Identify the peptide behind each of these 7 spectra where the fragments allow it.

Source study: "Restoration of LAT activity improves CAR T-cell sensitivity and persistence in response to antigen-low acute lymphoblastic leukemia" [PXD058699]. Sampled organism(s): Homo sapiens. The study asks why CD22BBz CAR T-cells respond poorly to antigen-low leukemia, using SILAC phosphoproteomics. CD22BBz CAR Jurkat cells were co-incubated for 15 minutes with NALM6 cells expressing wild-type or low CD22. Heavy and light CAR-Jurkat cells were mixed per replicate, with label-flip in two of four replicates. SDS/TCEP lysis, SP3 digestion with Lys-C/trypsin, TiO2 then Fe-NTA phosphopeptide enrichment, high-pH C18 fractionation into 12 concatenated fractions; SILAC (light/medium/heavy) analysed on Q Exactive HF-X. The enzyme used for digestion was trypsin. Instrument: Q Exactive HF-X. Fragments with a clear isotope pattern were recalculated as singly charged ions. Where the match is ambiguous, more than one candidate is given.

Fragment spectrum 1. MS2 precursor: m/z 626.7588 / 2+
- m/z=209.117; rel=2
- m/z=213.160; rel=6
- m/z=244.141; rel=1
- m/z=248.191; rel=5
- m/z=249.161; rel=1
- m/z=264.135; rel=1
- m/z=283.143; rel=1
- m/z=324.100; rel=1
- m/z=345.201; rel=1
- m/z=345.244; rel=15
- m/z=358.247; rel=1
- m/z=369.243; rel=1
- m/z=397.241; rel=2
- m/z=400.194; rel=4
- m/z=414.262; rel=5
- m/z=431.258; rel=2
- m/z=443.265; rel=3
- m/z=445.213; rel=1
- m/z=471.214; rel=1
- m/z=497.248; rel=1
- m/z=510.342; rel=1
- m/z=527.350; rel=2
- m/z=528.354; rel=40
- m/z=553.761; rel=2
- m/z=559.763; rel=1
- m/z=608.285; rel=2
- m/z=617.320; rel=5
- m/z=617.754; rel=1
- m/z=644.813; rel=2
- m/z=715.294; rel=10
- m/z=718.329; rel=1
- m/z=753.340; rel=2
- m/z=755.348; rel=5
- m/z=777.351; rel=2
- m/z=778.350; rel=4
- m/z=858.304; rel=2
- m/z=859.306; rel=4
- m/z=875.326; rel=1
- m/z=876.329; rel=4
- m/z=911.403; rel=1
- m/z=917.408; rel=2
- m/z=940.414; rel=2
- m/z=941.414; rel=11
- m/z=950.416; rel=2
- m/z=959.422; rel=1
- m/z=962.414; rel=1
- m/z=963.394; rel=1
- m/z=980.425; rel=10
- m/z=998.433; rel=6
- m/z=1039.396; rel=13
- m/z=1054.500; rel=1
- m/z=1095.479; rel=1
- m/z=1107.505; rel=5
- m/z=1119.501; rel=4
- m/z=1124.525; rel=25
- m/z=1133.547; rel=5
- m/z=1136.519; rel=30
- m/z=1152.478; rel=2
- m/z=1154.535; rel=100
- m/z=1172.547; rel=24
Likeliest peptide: RSSS(+79.97)FGNFDR
Match probability: 0.55
Close rivals: RSS(+79.97)SFGNFDR (prob. 0.30); anything else (prob. 0.15)
The doubt is over which residue is modified.
Peak labels (first sequence): 244.141 = b2, 400.194 = b4-H3PO4, 608.285 = y5, 617.754 = prec-H2O^2, 718.329 = b7-H3PO4, 755.348 = y6, 911.403 = y8-H3PO4, 980.425 = b9-H3PO4, 998.433 = y9-H3PO4

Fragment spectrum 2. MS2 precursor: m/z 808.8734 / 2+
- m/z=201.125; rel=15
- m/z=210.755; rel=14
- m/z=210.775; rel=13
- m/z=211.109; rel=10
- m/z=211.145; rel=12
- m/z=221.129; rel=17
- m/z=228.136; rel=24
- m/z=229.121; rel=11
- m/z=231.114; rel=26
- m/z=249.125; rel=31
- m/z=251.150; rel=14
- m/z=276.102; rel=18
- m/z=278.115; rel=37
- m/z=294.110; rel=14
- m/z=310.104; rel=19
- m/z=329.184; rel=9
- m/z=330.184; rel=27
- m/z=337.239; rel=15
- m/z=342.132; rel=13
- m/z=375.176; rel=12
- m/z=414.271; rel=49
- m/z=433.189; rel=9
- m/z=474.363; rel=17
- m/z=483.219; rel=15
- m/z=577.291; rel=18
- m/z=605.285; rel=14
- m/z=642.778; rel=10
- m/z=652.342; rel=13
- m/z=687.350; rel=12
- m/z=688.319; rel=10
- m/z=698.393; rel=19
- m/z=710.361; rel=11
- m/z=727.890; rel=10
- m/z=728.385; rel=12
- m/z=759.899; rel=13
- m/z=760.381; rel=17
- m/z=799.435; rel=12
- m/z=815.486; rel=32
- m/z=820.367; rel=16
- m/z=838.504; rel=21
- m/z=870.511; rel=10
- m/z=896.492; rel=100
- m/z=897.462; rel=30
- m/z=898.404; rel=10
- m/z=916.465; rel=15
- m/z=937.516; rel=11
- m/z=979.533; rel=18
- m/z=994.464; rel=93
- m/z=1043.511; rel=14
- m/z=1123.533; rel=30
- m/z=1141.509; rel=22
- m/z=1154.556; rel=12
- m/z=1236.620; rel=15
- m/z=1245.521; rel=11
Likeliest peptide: FTVQM(+15.99)PTSQS(+79.97)PAVK
Match probability: 0.75
Close rivals: FTVQM(+15.99)PTS(+79.97)QSPAVK (prob. 0.15)
The doubt is over which residue is modified.
Peak labels (first sequence): 201.125 = int. TV, 221.129 = a2, 228.136 = int. VQ, 231.114 = b2-H2O, 249.125 = b2, 276.102 = int. QM(+15.99), 329.184 = int. TVQ, 330.184 = b3-H2O, 414.271 = y4, 605.285 = b5-H2O, 698.393 = y7-H3PO4, 759.899 = prec-H3PO4^2, 799.435 = y8-H3PO4, 896.492 = y9-H3PO4, 994.464 = y9, 1043.511 = y10-H3PO4, 1141.509 = y10

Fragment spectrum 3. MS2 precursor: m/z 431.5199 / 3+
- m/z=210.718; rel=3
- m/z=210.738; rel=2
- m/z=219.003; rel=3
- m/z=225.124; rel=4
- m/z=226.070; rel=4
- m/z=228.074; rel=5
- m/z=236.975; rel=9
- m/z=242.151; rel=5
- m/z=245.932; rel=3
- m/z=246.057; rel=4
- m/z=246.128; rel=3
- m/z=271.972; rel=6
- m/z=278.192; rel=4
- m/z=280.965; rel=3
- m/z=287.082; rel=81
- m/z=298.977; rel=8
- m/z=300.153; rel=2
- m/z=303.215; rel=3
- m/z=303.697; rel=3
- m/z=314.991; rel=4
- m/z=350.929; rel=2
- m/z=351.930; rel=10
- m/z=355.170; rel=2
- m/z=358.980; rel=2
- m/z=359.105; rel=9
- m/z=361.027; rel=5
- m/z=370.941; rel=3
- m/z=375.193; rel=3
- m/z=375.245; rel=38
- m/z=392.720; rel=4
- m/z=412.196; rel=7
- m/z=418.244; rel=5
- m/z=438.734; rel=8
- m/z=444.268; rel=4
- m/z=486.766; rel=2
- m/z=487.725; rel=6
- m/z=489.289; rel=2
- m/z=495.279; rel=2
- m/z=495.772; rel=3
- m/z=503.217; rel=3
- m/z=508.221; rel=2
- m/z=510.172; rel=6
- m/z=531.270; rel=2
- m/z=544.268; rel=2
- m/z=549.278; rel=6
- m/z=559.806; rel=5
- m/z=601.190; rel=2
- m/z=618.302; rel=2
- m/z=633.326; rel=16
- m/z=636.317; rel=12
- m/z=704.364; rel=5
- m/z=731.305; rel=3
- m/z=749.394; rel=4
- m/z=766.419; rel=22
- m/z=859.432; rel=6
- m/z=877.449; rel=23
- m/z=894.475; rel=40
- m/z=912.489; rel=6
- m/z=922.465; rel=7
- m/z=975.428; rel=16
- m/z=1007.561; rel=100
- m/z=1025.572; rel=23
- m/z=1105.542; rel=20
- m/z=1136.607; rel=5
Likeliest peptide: RS(+79.97)EGFSMDRK
Match probability: 0.90
Error: -0.1 ppm
Stretches of unproven order: R1-G4, R9-K10
Peak labels: 303.215 = y2, 355.170 = b3-H3PO4, 412.196 = b4-H3PO4, 418.244 = y3, 510.172 = b4, 531.270 = y4-H2O, 549.278 = y4, 618.302 = y5-H2O, 636.317 = y5

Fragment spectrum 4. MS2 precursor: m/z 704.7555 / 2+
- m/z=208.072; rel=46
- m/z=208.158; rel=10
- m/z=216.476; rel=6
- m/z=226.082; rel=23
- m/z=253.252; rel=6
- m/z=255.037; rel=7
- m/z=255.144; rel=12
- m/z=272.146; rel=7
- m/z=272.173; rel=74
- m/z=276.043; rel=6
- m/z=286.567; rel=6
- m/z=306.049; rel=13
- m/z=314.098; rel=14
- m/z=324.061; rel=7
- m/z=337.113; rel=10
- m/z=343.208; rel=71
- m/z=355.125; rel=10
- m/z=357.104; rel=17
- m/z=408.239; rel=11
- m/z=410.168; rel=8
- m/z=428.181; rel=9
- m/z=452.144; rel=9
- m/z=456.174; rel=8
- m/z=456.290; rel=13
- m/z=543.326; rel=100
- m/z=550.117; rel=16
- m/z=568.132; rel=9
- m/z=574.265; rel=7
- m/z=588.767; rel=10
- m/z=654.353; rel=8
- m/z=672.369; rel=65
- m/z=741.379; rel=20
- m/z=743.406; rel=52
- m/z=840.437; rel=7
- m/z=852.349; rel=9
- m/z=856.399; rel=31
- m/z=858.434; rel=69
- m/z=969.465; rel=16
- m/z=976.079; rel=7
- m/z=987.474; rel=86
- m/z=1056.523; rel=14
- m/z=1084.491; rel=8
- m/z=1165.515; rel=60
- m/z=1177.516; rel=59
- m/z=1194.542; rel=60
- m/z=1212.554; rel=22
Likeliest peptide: SS(+79.97)S(+79.97)EDAESLAPR
Match probability: 0.45
Close rivals: S(+79.97)SS(+79.97)EDAESLAPR (prob. 0.35); S(+79.97)S(+79.97)SEDAESLAPR (prob. 0.20)
The doubt is over which residue is modified.
Peak labels (first sequence): 255.037 = b2, 255.144 = y2-NH3, 272.173 = y2, 324.061 = b3-H3PO4, 343.208 = y3, 456.290 = y4, 543.326 = y5, 568.132 = b5-H3PO4, 654.353 = y6-H2O, 672.369 = y6, 743.406 = y7, 858.434 = y8, 969.465 = y9-H2O, 987.474 = y9

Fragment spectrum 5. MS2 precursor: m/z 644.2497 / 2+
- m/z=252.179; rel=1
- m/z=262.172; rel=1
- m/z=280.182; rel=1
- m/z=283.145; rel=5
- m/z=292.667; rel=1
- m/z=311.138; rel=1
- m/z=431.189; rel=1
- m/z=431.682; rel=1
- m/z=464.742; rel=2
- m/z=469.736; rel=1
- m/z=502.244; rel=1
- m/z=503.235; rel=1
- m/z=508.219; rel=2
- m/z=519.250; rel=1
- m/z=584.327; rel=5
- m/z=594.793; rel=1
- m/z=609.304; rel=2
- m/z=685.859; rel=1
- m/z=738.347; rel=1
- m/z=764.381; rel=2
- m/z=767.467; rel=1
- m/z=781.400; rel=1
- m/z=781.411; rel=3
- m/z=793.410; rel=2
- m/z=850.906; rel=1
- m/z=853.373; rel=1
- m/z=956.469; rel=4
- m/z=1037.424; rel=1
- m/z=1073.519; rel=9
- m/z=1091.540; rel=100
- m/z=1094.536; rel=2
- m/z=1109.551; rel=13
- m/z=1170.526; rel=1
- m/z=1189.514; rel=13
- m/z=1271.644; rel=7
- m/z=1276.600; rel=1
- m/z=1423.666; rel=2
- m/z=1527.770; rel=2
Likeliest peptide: YFQS(+79.97)PS(+79.97)RSR
Match probability: 0.50
Close rivals: YFQS(+79.97)PSRS(+79.97)R (prob. 0.40)
The doubt is over which residue is modified.
Peak labels (first sequence): 283.145 = a2, 292.667 = y5-H3PO4^2, 311.138 = b2, 508.219 = b4-H3PO4, 584.327 = y5-H3PO4

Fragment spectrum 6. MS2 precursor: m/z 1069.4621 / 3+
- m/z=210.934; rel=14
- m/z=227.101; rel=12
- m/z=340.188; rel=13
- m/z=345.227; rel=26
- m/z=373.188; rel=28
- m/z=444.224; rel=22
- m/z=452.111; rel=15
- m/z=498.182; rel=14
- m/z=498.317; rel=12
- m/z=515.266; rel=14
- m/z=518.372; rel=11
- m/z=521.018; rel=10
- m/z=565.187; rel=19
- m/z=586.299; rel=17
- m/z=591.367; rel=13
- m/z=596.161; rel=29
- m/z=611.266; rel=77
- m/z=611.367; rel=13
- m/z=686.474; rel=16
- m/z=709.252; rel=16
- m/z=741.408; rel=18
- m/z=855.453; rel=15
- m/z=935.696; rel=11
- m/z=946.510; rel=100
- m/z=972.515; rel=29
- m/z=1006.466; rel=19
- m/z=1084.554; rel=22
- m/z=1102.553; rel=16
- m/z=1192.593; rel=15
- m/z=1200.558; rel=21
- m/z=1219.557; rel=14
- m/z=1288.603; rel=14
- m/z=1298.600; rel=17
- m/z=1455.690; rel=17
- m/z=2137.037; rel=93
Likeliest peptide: SDS(+79.97)PEIPFQAAAGPSDGLDASS(+79.97)PGNSFVGLR
Match probability: 0.40
Close rivals: S(+79.97)DSPEIPFQAAAGPSDGLDASS(+79.97)PGNSFVGLR (prob. 0.10); SDS(+79.97)PEIPFQAAAGPSDGLDAS(+79.97)SPGNSFVGLR (prob. 0.05); anything else (prob. 0.45)
The doubt is over which residue is modified.
Peak labels (first sequence): 340.188 = int. PEI, 345.227 = y3, 373.188 = int. PFQ, 444.224 = int. PFQA, 498.182 = b5-H3PO4, 515.266 = int. PFQAA, 586.299 = int. PFQAAA, 591.367 = y5, 596.161 = b5, 611.266 = b6-H3PO4, 709.252 = b6, 946.510 = y9, 1102.553 = y11-H3PO4, 1200.558 = y11, 1288.603 = y13-H3PO4

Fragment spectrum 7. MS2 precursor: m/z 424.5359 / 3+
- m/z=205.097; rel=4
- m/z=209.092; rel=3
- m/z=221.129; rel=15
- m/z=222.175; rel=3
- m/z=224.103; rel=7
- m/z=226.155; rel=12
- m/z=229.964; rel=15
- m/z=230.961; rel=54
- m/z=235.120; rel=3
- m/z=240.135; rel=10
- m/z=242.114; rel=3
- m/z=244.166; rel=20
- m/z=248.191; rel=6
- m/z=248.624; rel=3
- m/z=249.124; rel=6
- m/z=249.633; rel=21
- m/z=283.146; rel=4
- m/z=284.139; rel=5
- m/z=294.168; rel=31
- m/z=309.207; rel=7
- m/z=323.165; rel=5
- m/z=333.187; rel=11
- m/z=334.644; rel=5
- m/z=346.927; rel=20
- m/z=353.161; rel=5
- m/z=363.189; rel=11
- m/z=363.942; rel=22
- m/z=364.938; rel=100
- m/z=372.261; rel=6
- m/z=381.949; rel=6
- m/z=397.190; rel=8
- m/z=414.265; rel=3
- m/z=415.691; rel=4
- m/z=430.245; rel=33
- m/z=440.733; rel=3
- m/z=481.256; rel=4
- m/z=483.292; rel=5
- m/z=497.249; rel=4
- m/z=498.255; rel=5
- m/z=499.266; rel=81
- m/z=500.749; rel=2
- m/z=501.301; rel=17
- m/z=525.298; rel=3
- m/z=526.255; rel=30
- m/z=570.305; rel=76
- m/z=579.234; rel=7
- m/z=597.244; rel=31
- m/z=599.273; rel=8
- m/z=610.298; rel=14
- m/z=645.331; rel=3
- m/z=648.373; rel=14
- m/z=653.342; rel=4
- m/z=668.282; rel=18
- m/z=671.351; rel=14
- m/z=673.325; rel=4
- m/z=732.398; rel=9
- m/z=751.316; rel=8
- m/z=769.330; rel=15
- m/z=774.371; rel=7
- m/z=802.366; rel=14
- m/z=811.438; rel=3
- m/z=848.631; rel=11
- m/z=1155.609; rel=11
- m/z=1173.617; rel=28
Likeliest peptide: RHS(+79.97)YFEKPK
Match probability: 0.99
Error: -0.1 ppm
Stretches of unproven order: R1-H2, P8-K9
Peak labels: 226.155 = y2-H2O, 244.166 = y2, 294.168 = b2, 363.189 = b3-H3PO4, 372.261 = y3, 440.733 = y7-H3PO4^2, 483.292 = y4-H2O, 501.301 = y4, 526.255 = b4-H3PO4, 648.373 = y5, 673.325 = b5-H3PO4, 802.366 = b6-H3PO4, 811.438 = y6